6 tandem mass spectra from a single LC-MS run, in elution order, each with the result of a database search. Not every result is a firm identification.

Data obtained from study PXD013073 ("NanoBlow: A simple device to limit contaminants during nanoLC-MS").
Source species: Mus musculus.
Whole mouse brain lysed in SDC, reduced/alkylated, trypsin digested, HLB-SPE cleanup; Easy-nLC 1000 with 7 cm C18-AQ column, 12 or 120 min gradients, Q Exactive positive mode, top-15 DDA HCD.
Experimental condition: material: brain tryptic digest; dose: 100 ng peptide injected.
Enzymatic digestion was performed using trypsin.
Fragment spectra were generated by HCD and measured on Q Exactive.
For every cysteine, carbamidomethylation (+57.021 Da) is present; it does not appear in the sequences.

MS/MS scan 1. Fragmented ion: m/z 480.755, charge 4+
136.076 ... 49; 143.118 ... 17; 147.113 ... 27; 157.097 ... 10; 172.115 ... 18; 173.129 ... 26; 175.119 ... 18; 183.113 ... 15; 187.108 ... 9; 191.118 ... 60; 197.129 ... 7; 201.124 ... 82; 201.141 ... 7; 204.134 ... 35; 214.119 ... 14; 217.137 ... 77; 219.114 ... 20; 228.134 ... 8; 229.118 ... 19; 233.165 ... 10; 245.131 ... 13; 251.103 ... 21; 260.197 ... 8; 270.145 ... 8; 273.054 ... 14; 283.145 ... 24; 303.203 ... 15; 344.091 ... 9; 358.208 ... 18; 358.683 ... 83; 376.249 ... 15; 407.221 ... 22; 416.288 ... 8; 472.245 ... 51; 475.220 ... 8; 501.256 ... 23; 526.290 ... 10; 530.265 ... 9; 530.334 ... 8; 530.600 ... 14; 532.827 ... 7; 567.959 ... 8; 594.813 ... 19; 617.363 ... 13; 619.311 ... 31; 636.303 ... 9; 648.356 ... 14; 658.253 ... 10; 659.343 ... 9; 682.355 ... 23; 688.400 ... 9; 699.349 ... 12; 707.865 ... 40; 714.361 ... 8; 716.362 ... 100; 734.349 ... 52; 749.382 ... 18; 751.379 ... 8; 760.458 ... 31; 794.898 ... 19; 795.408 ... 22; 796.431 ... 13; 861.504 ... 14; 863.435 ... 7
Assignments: y1 147.113, y2 204.134, y7 682.355, y10 2+ 526.290, y11 2+ 594.813, y12 2+ 659.343, y13 2+ 707.865, y13 3+ 472.245, y14 2+ 751.379, y14 3+ 501.256, y15 2+ 794.898, y15 3+ 530.265, y16 3+ 567.959, b2 219.114, y2-NH3 187.108, y13-NH3 2+ 699.349, b13-NH3 2+ 716.362, a2 191.118, y15 3+ isotope 530.600
Suggested sequence: AFLSSPEHVNRPINGN[-17.0265]GK - 30%; alternatively AFLSSPEHVNRPIN[-17.0265]GNGK - 30%; alternatively AFLSSPEHVN[-17.0265]RPINGNGK - 5%; alternatively another sequence or form - 35%
The site of the modification is ambiguous.
Neutral mass: 1918.991 Da

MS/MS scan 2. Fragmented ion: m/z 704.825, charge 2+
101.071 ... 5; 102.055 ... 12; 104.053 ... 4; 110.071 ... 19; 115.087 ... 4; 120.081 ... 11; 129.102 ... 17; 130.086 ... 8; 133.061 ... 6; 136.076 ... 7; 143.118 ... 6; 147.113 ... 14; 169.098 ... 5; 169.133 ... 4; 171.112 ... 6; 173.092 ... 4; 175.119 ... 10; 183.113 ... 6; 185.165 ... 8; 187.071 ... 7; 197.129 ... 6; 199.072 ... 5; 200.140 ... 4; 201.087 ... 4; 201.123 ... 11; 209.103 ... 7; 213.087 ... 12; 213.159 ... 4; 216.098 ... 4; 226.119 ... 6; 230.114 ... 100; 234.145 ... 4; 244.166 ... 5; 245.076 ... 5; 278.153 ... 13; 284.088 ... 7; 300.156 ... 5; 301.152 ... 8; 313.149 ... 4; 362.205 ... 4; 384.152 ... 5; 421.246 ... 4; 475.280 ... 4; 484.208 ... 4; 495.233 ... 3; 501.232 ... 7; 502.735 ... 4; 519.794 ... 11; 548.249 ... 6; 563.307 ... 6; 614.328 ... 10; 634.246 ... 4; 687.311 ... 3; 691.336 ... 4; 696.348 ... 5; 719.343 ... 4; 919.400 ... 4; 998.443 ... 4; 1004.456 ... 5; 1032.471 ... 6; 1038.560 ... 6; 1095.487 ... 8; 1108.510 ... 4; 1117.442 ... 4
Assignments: y1 147.113, y3 362.205, y11 1095.487, y11 2+ 548.249, b2 169.098, b3 226.119, b4 313.149, b6 501.232, y1-H2O 129.102, y1-NH3 130.086, imm Q 101.071
Suggested sequence: APGSTSGTSQDGNTK at M+1 - 60%; alternatively another sequence or form - 40%
Neutral mass: 1407.635 Da (M+1 peak)

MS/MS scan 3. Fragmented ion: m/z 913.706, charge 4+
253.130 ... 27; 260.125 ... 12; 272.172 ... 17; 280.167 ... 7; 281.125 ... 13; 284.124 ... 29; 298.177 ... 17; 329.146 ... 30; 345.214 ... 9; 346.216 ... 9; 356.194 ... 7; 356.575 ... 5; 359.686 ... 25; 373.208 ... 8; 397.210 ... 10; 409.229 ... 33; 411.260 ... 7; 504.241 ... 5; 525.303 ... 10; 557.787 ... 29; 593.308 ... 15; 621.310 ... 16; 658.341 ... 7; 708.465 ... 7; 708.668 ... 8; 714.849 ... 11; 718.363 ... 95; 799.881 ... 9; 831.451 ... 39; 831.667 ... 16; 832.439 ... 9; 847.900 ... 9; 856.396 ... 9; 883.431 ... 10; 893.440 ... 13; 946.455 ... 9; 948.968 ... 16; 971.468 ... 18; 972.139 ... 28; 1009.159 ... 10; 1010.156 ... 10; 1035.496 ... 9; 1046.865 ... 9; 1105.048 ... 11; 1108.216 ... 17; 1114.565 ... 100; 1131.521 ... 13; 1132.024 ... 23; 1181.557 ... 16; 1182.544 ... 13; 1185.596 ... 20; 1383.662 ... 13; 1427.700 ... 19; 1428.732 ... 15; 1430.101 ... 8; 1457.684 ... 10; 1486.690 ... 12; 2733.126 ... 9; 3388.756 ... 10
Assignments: y2 272.172, y3 409.229, y5 621.310, y6 718.363, y6 2+ 359.686, y7 831.451, y10 1114.565, y10 2+ 557.787, y11 1185.596, y11 2+ 593.308, y14 1427.700, y25 3+ 893.440, y27 3+ 971.468, y28 3+ 1009.159, y29 3+ 1046.865, y31 3+ 1108.216, b3 329.146, internal PSI-H2O 280.167, internal PAD 284.124, internal PSI 298.177, internal LGGQ 356.194, internal PADL 397.210, internal PSIL 411.260
Suggested sequence: DVNPSILFSSQQEHQDTLALGGQAPADLPPDHPR at M+1 - 20%; alternatively DVNPSILFSSQ[+0.9840]QEHQDTLALGGQAPADLPPDHPR - 20%; alternatively DVNPSILFSSQQ[+0.9840]EHQDTLALGGQAPADLPPDHPR - 20%; alternatively DVNPSILFSSQQEHQ[+0.9840]DTLALGGQAPADLPPDHPR - 20%; alternatively another sequence or form - 20%
Neutral mass: 3650.795 Da (M+1 peak)

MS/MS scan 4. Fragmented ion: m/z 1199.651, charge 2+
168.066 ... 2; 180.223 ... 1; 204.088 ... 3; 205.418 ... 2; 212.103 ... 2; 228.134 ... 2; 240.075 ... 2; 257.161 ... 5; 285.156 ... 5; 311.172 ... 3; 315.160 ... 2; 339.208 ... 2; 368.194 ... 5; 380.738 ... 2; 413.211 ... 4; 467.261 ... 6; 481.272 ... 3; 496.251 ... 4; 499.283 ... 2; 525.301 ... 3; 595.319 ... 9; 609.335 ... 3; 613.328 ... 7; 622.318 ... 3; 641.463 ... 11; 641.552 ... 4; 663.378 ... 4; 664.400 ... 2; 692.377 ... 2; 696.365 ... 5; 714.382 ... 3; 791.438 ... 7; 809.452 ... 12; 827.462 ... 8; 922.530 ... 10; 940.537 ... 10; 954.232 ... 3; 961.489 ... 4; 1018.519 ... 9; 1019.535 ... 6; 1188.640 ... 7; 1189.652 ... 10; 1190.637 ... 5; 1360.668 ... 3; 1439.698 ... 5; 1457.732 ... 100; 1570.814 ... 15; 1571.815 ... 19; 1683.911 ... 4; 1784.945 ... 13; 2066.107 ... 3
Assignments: y12 1360.668, y13 1457.732, y14 1570.814, y15 1683.911, b6 714.382, b7 827.462, b8 940.537, y13-H2O 1439.698, b6-H2O 696.365, b7-H2O 809.452, b8-H2O 922.530, p-NH3 2+ 1190.637, y14 isotope 1571.815
Suggested sequence: N[+0.9840]LELKDLLPYGFAIHHAGMTR at M+1 - 60%; alternatively another sequence or form - 40%
Neutral mass: 2397.287 Da (M+1 peak)

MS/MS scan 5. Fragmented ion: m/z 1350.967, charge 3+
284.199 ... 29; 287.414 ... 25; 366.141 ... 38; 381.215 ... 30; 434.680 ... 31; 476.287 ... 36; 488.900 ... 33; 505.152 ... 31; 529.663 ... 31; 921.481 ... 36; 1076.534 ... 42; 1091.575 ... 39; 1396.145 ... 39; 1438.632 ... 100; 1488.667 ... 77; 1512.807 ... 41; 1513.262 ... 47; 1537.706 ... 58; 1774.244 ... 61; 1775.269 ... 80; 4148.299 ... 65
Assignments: y8 921.481, y10 1091.575, y27 2+ 1438.632, b3 284.199, b10 1076.534, b14 1537.706
Suggested sequence: GILGYTEDQVVSCDFNSNSHSSTFDAGAGIALN[+0.9840]DNFVK - 30%; alternatively GILGYTEDQVVSCDFNSNSHSSTFDAGAGIALNDN[+0.9840]FVK - 25%; alternatively another sequence or form - 45%
The site of the modification is ambiguous.
Neutral mass: 4049.879 Da

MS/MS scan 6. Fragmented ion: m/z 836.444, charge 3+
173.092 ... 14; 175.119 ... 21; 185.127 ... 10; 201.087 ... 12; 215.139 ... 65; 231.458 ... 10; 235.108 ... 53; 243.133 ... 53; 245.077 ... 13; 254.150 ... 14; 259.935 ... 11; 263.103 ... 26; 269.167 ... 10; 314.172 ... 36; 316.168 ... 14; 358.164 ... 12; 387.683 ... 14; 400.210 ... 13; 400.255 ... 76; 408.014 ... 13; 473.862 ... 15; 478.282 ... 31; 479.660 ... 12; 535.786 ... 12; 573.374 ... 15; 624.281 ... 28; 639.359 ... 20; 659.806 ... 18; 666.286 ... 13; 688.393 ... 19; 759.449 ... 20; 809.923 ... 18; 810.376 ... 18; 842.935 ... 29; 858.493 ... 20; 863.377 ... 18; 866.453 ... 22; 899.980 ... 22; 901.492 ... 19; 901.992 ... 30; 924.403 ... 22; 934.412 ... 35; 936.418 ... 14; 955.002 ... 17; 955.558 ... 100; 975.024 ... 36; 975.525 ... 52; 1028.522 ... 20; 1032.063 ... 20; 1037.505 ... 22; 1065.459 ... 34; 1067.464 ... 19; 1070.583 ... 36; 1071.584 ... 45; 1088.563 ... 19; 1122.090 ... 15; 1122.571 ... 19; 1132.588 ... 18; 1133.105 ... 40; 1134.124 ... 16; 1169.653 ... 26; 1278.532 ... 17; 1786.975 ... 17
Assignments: y4 400.255, y14 2+ 809.923, y15 2+ 866.453, y16 2+ 901.992, y17 2+ 975.525, y18 2+ 1032.063, y20 2+ 1133.105, b2 243.133, b3 314.172, y19-H2O 2+ 1088.563, b20-H2O 2+ 1122.571, a2 215.139, internal PGV 254.150, internal AML 316.168, internal IDE 358.164
Suggested sequence: LEAMLFAIDEINKDN[+0.9840]YLLPGVK - 40%; alternatively LEAMLFAIDEIN[+0.9840]KDNYLLPGVK - 40%; alternatively another sequence or form - 20%
The site of the modification is ambiguous.
Neutral mass: 2506.310 Da